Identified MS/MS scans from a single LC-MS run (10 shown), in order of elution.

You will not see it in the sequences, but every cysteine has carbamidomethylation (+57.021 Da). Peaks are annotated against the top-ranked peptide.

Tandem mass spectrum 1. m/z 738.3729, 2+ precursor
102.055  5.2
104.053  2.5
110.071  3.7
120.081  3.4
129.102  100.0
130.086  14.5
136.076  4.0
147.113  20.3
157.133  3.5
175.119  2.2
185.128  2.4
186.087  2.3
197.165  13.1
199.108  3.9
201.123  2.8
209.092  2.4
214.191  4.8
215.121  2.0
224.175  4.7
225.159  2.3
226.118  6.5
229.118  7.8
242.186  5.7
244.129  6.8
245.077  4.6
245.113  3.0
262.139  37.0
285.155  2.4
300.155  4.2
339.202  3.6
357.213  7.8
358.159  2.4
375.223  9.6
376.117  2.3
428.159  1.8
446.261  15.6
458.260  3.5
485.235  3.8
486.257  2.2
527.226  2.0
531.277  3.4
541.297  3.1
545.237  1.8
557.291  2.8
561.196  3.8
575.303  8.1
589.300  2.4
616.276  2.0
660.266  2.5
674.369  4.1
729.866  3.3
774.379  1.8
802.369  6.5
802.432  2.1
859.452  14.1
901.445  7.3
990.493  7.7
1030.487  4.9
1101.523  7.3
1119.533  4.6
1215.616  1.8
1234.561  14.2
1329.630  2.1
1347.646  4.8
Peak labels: {"y1 +K": 147.11, "y2 +D": 262.14, "y3 +I": 375.22, "y4 +A": 446.26, "y5 +E": 575.30, "y6 +V": 674.37, "y8 +GA": 802.43, "y9 +G": 859.45, "y10 +M": 990.49, "y11 +E": 1119.53, "y12 +D": 1234.56, "y13 +I": 1347.65, "b2 +KI": 242.19, "b3 +D": 357.21, "b4 +E": 486.26, "b8": 802.37, "b9 +V": 901.45, "b10 +E": 1030.49, "b11 +A": 1101.52, "b13 +ID": 1329.63, "y1-H2O": 129.10, "y1-NH3": 130.09, "y2-H2O": 244.13, "y2-NH3": 245.11, "y5-H2O": 557.29, "b2-H2O": 224.18, "b2-NH3": 225.16, "b3-H2O": 339.20, "a2": 214.19, "a4": 458.26, "a8": 774.38, "p-NH3++": 729.87, "int(AI-CO)": 157.13, "int(AI)": 185.13, "int(GGA)": 186.09, "int(ID-CO)": 201.12, "int(ID)": 229.12, "int(DE)": 245.08, "int(GGAV)": 285.16, "int(AVE)": 300.16, "int(IDE)": 358.16, "int(DEM)": 376.12, "Imm-E": 102.06, "Imm-M": 104.05}
Candidate: KIDEMGGAVEAIDK
Reliability: 99%
Backbone bonds with an ion: 12 of 13
Residues whose order the peaks leave open: G7-A8

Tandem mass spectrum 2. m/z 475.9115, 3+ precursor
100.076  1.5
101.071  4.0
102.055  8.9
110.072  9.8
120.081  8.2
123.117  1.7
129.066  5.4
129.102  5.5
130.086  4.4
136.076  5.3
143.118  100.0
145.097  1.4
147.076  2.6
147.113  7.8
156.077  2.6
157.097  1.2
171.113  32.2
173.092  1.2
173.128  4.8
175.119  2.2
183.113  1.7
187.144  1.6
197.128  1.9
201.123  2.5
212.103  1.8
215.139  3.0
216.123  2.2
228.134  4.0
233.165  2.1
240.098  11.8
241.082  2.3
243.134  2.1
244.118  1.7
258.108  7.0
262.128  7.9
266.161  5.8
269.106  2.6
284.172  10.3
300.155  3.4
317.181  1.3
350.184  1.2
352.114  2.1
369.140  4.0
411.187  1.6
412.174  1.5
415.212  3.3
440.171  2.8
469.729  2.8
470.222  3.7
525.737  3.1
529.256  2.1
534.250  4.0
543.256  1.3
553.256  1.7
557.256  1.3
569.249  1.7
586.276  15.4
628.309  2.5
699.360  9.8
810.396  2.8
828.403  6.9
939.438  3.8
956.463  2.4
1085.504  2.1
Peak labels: {"y1 +K": 147.11, "y2 +H": 284.17, "y3 +M": 415.21, "y4 +N": 529.26, "y5 +G": 586.28, "y6 +L": 699.36, "y6++": 350.18, "y7 +E": 828.40, "y8 +Q": 956.46, "y9 +E": 1085.50, "y9++": 543.26, "y11++ +GL": 628.31, "b2 +AV": 171.11, "b3 +G": 228.13, "y1-H2O": 129.10, "y1-NH3": 130.09, "y2-H2O": 266.16, "y5-NH3": 569.25, "y7-H2O": 810.40, "y8-NH3": 939.44, "y8-H2O++": 469.73, "y8-NH3++": 470.22, "y9-H2O++": 534.25, "a2": 143.12, "int(VG)": 157.10, "int(LE-CO)": 215.14, "int(EQ-H2O)": 240.10, "int(LE)": 243.13, "int(EQ)": 258.11, "int(MH)": 269.11, "int(GLE)": 300.16, "int(GNMH)": 440.17, "Imm-Q": 101.07, "Imm-E": 102.06, "Imm-H": 110.07}
Candidate: AVGLEQELGNMHK
Reliability: 99%
Backbone bonds with an ion: 11 of 12
Residues whose order the peaks leave open: A1-V2

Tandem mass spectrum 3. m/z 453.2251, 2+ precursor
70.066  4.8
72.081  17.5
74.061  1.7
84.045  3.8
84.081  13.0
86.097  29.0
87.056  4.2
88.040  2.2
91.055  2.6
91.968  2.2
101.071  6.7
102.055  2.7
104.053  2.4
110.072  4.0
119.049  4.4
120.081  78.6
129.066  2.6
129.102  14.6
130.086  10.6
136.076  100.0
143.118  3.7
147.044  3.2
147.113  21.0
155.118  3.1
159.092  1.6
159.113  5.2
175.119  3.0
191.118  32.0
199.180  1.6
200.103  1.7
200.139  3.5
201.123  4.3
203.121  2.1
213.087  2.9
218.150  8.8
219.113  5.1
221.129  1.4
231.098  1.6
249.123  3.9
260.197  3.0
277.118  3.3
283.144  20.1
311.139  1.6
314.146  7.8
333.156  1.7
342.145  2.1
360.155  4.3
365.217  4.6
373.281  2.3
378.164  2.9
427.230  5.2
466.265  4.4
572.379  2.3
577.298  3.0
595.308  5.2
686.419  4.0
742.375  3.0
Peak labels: {"y1 +K": 147.11, "y2 +A": 218.15, "y3 +F": 365.22, "y4 +T": 466.27, "y5 +E": 595.31, "y6 +F": 742.38, "b2 +YF": 311.14, "y1-H2O": 129.10, "y1-NH3": 130.09, "y2-H2O": 200.14, "y2-NH3": 201.12, "y5-H2O": 577.30, "a2": 283.14, "int(FA-CO)": 191.12, "int(ET-H2O)": 213.09, "int(FA)": 219.11, "int(TF-CO)": 221.13, "int(ET)": 231.10, "int(TF)": 249.12, "int(FE)": 277.12, "int(FET-H2O)": 360.16, "int(FET)": 378.16, "Imm-T": 74.06, "Imm-E-H2O": 84.05, "Imm-K-NH3": 84.08, "Imm-E": 102.06, "Imm-F": 120.08, "Imm-Y": 136.08}
Candidate: YFETFAK
Reliability: 99%
Backbone bonds with an ion: 6 of 6
Residues whose order the peaks leave open: none

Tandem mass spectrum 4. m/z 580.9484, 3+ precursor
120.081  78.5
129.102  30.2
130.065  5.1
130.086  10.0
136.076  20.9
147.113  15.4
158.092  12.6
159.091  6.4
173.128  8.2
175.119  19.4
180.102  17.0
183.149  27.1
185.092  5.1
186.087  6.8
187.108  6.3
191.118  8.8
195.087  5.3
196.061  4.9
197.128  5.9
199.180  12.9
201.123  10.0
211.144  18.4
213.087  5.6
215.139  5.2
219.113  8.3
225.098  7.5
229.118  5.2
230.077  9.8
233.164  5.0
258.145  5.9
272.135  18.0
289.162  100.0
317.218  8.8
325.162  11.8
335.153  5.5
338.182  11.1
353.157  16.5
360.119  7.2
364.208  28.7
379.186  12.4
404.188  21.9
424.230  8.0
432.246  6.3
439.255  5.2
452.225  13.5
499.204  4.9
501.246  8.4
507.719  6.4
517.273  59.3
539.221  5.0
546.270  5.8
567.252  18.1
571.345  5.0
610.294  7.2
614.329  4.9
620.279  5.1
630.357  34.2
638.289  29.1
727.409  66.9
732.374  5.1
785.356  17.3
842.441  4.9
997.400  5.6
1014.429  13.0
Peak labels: {"y1 +R": 175.12, "y2 +N": 289.16, "y3 +D": 404.19, "y4 +I": 517.27, "y5 +L": 630.36, "y6 +P": 727.41, "y6++": 364.21, "y7 +D": 842.44, "b4": 353.16, "b5 +V": 452.23, "b6 +D": 567.25, "b7 +A": 638.29, "b8 +F": 785.36, "b10 +ND": 1014.43, "b10++": 507.72, "y1-NH3": 158.09, "y2-NH3": 272.14, "b7-H2O": 620.28, "b10-NH3": 997.40, "b10-NH3++": 499.20, "a4": 325.16, "a5": 424.23, "a7": 610.29, "int(PL-CO)": 183.15, "int(DP-CO)": 185.09, "int(AF-CO)": 191.12, "int(GH)": 195.09, "int(ID-CO)": 201.12, "int(PL)": 211.14, "int(DP)": 213.09, "int(AF)": 219.11, "int(ID)": 229.12, "int(ND)": 230.08, "int(DPLI)": 439.26, "Imm-F": 120.08}
Candidate: ASGHVDAFNDPLIDNR
Reliability: 99%
Backbone bonds with an ion: 12 of 15
Residues whose order the peaks leave open: A1-H4

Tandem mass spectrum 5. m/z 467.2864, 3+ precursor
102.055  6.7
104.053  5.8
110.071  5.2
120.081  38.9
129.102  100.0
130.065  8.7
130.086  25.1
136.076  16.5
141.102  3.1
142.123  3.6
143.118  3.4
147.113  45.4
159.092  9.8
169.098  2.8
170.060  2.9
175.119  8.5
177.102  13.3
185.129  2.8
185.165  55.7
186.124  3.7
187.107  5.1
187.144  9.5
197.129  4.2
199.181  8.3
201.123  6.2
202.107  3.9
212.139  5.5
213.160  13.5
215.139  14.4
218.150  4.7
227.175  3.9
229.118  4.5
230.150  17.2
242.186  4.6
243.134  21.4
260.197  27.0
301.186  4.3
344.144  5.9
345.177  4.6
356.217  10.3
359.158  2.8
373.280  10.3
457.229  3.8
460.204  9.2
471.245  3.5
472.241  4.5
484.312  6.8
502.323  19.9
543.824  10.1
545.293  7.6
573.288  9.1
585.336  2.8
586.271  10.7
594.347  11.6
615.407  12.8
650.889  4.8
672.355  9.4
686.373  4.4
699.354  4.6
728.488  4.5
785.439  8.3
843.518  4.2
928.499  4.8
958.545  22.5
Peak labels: {"y1 +K": 147.11, "y2 +I": 260.20, "y3 +I": 373.28, "y3++": 187.14, "y4 +E": 502.32, "y5 +I": 615.41, "y6 +I": 728.49, "y7 +D": 843.52, "y8 +D": 958.55, "y9++ +K": 543.82, "y10++ +T": 594.35, "y11++ +L": 650.89, "b2 +VL": 213.16, "b6": 672.36, "b7 +I": 785.44, "y1-H2O": 129.10, "y1-NH3": 130.09, "y2-H2O": 242.19, "y4-H2O": 484.31, "y10-H2O++": 585.34, "a2": 185.17, "int(LT-H2O)": 197.13, "int(II-CO)": 199.18, "int(DI-CO)": 201.12, "int(TK-H2O)": 212.14, "int(LT)": 215.14, "int(II)": 227.18, "int(DI)": 229.12, "int(TK)": 230.15, "int(IE)": 243.13, "int(DDI)": 344.14, "int(TKD)": 345.18, "int(IIE)": 356.22, "int(KDD)": 359.16, "int(DDII)": 457.23, "int(TKDD)": 460.20, "int(DIIE)": 471.25, "int(KDDI)": 472.24, "Imm-E": 102.06}
Candidate: VLTKDDIIEIIK
Reliability: 99%
Backbone bonds with an ion: 11 of 11
Residues whose order the peaks leave open: none

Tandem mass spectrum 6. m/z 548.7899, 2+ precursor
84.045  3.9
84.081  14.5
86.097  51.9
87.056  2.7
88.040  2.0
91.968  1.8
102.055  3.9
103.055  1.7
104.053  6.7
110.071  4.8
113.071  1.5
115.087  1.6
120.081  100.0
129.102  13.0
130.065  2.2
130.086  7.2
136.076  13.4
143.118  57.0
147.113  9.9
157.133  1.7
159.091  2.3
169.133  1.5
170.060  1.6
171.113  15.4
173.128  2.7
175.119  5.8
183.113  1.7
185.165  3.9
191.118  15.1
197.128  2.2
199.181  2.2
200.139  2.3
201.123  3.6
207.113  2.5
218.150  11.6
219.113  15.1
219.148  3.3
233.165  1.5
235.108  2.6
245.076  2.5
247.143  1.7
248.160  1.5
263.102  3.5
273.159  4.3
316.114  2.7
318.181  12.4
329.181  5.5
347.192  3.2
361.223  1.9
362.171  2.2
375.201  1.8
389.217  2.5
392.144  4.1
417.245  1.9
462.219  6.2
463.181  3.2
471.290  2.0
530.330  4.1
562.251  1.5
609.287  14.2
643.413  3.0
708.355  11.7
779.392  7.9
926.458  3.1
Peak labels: {"y1 +K": 147.11, "y2 +A": 218.15, "y3 +E": 347.19, "y4 +D": 462.22, "y5 +F": 609.29, "y6 +V": 708.36, "y7 +A": 779.39, "y8 +F": 926.46, "b2 +GI": 171.11, "b3 +F": 318.18, "b4 +A": 389.22, "y1-H2O": 129.10, "y1-NH3": 130.09, "y2-H2O": 200.14, "y2-NH3": 201.12, "y3-H2O": 329.18, "a2": 143.12, "a4": 361.22, "int(FA-CO)": 191.12, "int(FA)": 219.11, "int(VF-CO)": 219.15, "int(FD-CO)": 235.11, "int(DE)": 245.08, "int(VF)": 247.14, "int(FD)": 263.10, "int(DEA)": 316.11, "int(VFD)": 362.17, "int(FDE)": 392.14, "int(FDEA)": 463.18, "Imm-E-H2O": 84.05, "Imm-K-NH3": 84.08, "Imm-L/I": 86.10, "Imm-D": 88.04, "Imm-E": 102.06, "Imm-F": 120.08}
Candidate: GIFAVFDEAK
Reliability: 99%
Backbone bonds with an ion: 8 of 9
Residues whose order the peaks leave open: G1-I2

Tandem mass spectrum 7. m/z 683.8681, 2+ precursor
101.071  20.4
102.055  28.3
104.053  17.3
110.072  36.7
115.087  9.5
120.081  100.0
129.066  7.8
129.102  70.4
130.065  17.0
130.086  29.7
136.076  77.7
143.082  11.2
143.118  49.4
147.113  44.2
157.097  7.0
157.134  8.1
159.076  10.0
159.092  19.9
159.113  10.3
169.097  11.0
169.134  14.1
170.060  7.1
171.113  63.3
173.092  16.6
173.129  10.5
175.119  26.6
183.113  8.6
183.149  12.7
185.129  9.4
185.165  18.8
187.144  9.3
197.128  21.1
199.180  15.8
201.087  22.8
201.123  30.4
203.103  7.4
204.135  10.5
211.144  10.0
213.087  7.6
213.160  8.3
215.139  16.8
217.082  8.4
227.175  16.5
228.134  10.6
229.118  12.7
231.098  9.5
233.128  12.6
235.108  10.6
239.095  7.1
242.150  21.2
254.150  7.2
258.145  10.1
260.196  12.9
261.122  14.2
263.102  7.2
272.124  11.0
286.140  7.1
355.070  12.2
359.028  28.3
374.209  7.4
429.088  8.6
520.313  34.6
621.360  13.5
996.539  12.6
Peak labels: {"y1 +K": 147.11, "y2 +L": 260.20, "y4 +PY": 520.31, "y5 +T": 621.36, "y8 +FDI": 996.54, "b2 +VA": 171.11, "b3 +A": 242.15, "y1-H2O": 129.10, "y1-NH3": 130.09, "a2": 143.12, "int(AAE)": 272.12, "int(PYL)": 374.21, "Imm-E": 102.06, "Imm-F": 120.08, "Imm-Y": 136.08}
Candidate: VAAEFDITPYLK
Reliability: 99%
Backbone bonds with an ion: 7 of 11
Residues whose order the peaks leave open: V1-A2, F5-I7, P9-Y10

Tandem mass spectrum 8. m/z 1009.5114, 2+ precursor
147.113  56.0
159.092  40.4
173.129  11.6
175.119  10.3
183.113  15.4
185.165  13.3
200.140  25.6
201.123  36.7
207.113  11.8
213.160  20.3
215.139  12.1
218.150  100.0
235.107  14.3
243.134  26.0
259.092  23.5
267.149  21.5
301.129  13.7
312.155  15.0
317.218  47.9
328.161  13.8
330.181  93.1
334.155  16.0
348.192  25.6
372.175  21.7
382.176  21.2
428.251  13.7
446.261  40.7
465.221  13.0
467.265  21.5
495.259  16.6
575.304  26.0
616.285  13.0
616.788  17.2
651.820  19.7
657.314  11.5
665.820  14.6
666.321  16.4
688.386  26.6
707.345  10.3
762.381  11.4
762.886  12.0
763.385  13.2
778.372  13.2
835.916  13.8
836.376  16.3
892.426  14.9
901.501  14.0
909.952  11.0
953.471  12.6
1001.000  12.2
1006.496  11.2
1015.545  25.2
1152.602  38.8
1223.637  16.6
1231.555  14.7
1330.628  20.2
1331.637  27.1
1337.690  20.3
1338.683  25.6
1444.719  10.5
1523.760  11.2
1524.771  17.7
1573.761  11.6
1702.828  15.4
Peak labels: {"y1 +K": 147.11, "y2 +A": 218.15, "y3 +V": 317.22, "y4 +E": 446.26, "y5 +E": 575.30, "y6 +L": 688.39, "y8 +NV": 901.50, "y9 +N": 1015.55, "y10 +H": 1152.60, "y11 +A": 1223.64, "y12 +N": 1337.69, "y13 +W": 1523.76, "y13++": 762.38, "y14++ +F": 835.92, "b2 +LS": 201.12, "b3 +F": 348.19, "b4 +F": 495.26, "b10": 1231.56, "b10++": 616.29, "b11 +V": 1330.63, "b11++": 665.82, "y2-H2O": 200.14, "y4-H2O": 428.25, "b2-H2O": 183.11, "b3-H2O": 330.18, "b13-NH3++": 778.37, "b15-NH3++": 892.43, "a2": 173.13, "a4": 467.27, "p-NH3++": 1001.00, "int(VL-CO)": 185.17, "int(SF-CO)": 207.11, "int(VL)": 213.16, "int(LE-CO)": 215.14, "int(SF)": 235.11, "int(LE)": 243.13, "int(EE)": 259.09, "int(WN)": 301.13, "int(NNV)": 328.16, "int(FW)": 334.16, "int(LEE)": 372.18, "int(SFF)": 382.18, "int(HNNV)": 465.22, "Imm-W": 159.09, "b10++ 13C": 616.79, "b11++ 13C": 666.32, "y13++ 13C": 762.89, "y13++ 13C2": 763.39, "b11 13C": 1331.64, "y12 13C": 1338.68, "y13 13C": 1524.77}
Candidate: LSFFWNAHNNVLEEVAK
Reliability: 99%
Backbone bonds with an ion: 15 of 16
Residues whose order the peaks leave open: L1-S2

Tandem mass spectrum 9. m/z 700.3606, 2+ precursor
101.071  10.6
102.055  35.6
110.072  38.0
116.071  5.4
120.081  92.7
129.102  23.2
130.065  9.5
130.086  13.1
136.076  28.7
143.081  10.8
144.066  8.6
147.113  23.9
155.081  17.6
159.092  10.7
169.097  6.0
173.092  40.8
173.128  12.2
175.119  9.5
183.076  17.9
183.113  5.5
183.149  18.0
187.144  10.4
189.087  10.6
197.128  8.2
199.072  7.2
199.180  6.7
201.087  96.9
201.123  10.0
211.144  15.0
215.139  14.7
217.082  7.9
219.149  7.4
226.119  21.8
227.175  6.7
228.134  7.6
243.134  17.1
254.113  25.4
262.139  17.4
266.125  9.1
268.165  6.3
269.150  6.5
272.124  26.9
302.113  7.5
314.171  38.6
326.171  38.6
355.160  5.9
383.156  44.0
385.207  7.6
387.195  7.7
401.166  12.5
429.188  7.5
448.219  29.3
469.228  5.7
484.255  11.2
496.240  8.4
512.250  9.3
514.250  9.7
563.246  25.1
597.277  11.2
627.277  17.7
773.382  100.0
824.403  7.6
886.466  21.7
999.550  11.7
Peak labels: {"y1 +K": 147.11, "y2 +D": 262.14, "y3 +W": 448.22, "y4 +D": 563.25, "y6 +PI": 773.38, "y6++": 387.20, "y7 +L": 886.47, "y8 +L": 999.55, "b2 +EA": 201.09, "b3 +A": 272.12, "b4 +E": 401.17, "b5 +L": 514.25, "y1-H2O": 129.10, "y1-NH3": 130.09, "b2-H2O": 183.08, "b3-H2O": 254.11, "b4-H2O": 383.16, "b5-H2O": 496.24, "a1": 102.06, "a2": 173.09, "int(AA)": 143.08, "int(LP-CO)": 183.15, "int(LL-CO)": 199.18, "int(LP)": 211.14, "int(EL-CO)": 215.14, "int(LL)": 227.18, "int(EL)": 243.13, "int(DW)": 302.11, "int(AEL)": 314.17, "int(PID)": 326.17, "int(AAEL)": 385.21, "int(PIDW)": 512.25, "int(PIDWD)": 627.28, "Imm-W": 159.09}
Candidate: EAAELLPIDWDK
Reliability: 99%
Backbone bonds with an ion: 9 of 11
Residues whose order the peaks leave open: E1-A2, P7-I8

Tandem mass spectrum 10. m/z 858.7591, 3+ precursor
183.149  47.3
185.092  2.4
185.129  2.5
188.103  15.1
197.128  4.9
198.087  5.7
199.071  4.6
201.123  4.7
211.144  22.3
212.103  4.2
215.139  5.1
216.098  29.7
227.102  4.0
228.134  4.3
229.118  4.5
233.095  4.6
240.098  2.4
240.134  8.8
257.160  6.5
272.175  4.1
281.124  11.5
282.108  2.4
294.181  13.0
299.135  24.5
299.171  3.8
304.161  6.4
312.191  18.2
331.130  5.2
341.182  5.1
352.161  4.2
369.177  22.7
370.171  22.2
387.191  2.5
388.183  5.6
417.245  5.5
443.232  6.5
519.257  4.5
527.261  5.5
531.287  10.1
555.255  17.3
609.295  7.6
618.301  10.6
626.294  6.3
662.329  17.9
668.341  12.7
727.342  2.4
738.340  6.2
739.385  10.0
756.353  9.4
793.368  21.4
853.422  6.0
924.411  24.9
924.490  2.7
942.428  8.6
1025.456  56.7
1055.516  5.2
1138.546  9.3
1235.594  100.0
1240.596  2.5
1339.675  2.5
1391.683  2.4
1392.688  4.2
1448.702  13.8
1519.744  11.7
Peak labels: {"y2 +ER": 304.16, "y3 +I": 417.25, "y4 +N": 531.29, "y5 +M": 662.33, "y6 +M": 793.37, "y7 +M": 924.41, "y8 +T": 1025.46, "y9 +I": 1138.55, "y10 +P": 1235.59, "y10++": 618.30, "y12 +GV": 1391.68, "y13 +G": 1448.70, "y14 +A": 1519.74, "b2 +NT": 216.10, "b4 +TA": 388.18, "b8": 756.35, "b9 +W": 942.43, "b10 +I": 1055.52, "b13 +AGG": 1240.60, "b14 +V": 1339.68, "b2-H2O": 198.09, "b2-NH3": 199.07, "b3-H2O": 299.14, "b4-H2O": 370.17, "b7-H2O": 609.30, "b8-H2O": 738.34, "a2": 188.10, "int(PI-CO)": 183.15, "int(IA)": 185.13, "int(VP)": 197.13, "int(PI)": 211.14, "int(IT)": 215.14, "int(NI)": 228.13, "int(TM)": 233.10, "int(APA)": 240.13, "int(PIT-H2O)": 294.18, "int(IAGG)": 299.17, "int(PIT)": 312.19, "int(TAPA)": 341.18, "int(PAAE)": 369.18, "int(PITM)": 443.23, "int(PAAEW)": 555.26, "int(PAAEWI)": 668.34}
Candidate: NTTAPAAEWIAGGVPITMMMNIER
Reliability: 99%
Backbone bonds with an ion: 17 of 23
Residues whose order the peaks leave open: N1-T2, T3-A4, P5-E8, E23-R24

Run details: The peptides result from digestion with trypsin. The instrument in this experiment was Q Exactive; ions were fragmented by HCD.